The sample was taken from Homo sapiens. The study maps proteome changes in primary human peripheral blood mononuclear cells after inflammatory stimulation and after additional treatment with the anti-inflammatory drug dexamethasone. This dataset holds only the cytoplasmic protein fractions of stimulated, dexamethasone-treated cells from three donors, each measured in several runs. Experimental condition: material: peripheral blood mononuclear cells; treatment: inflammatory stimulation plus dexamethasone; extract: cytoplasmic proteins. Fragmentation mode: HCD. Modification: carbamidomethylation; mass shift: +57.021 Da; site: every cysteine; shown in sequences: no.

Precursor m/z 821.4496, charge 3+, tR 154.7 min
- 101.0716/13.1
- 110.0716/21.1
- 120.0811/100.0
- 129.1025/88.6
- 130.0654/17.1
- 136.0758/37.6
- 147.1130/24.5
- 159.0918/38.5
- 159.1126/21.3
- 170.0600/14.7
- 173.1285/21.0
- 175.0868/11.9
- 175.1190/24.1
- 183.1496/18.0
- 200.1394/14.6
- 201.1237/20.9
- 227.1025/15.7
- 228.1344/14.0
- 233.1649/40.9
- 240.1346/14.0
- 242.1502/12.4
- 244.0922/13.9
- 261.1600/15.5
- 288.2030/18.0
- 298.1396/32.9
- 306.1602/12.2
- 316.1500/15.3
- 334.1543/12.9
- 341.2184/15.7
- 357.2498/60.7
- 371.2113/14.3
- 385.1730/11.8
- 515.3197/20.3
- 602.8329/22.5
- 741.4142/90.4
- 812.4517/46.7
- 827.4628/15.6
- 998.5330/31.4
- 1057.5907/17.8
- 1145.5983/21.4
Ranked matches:
#1 KESKKEDLVFIFWAPESAPLK, 0.90
Modified residues: none; Chemical formula: C117H180N26O32; Error: +0.5 ppm; Bonds covered: 9 of 20; Precursor neutral mass: 2461.327 Da
Assignments: 147.1130 is y(1), 357.2498 is y(3), 515.3197 is y(5), 741.4142 is y(7), 371.2113 is y(7)(2+), 812.4517 is y(8), 998.5330 is y(9), 1145.5983 is y(10), 1057.5907 is b(9), 602.8329 is b(10)(2+), 129.1025 is y(1)-H2O, 240.1346 is b(2)-H2O, 228.1344 is b(4)-H2O(2+), 227.1025 is int PE, 233.1649 is int FI-CO, 261.1600 is int FI, 298.1396 is int APE, 306.1602 is int FW-CO, 334.1543 is int FW, 385.1730 is int APES, 120.0811 is Imm-F, 159.0918 is Imm-W